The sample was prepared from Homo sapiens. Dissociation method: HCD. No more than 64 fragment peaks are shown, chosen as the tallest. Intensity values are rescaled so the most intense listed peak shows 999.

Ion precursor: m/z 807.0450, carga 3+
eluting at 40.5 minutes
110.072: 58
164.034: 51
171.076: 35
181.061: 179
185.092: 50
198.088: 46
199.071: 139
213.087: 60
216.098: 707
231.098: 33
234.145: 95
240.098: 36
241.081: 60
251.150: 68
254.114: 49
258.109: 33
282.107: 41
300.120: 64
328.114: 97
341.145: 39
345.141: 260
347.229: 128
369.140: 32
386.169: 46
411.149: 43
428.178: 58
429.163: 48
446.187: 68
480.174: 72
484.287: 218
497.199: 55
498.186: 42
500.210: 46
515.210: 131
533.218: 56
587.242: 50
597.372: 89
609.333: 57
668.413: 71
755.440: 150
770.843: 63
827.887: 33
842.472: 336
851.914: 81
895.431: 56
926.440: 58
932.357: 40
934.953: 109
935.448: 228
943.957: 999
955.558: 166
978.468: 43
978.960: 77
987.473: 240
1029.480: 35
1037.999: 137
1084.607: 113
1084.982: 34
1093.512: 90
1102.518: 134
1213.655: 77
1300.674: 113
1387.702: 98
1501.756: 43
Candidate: SQETSPSSNNSSEELSSALHLSK [confident, 99%]
Modifications: none
Elemental formula: C97H159N29O43
Monoisotopic mass: 2418.1147 Da
Explained intensity: 83%
Bond coverage: 18 of 22
Neutral mass: 2418.113 Da
Order taken from the database: S1-Q2, S8-N9, S12-E13, S22-K23
Peaks accounted for:
* 110.07 = immonium H
* 185.09 = int(SP)
* 198.09 = b2-H2O+
* 199.07 = b2-NH3+
* 213.09 = int(ET-H2O)
* 216.10 = b2+
* 231.10 = int(ET)
* 234.15 = y2+
* 240.10 = int(QE-H2O)
* 251.15 = int(LH)
* 258.11 = int(QE)
* 328.11 = b3-NH3+
* 345.14 = b3+
* 347.23 = y3+
* 386.17 = int(PSSN)
* 428.18 = b4-H2O+
* 429.16 = b4-NH3+
* 446.19 = b4+
* 484.29 = y4+
* 500.21 = int(PSSNN)
* 515.21 = b5-H2O+
* 533.22 = b5+
* 587.24 = int(PSSNNS)
* 597.37 = y5+
* 668.41 = y6+
* 755.44 = y7+
* 842.47 = y8+
* 851.91 = y16++
* 895.43 = y17++
* 934.95 = y18-H2O++
* 935.45 = y18-NH3++
* 943.96 = y18++
* 955.56 = y9+
* 978.47 = y19-H2O++
* 978.96 = y19-NH3++
* 987.47 = y19++
* 1029.48 = y20-NH3++
* 1038.00 = y20++
* 1084.61 = y10+
* 1084.98 = b21-NH3++
* 1102.52 = y21++
* 1300.67 = y12+
* 1387.70 = y13+
* 1501.76 = y14+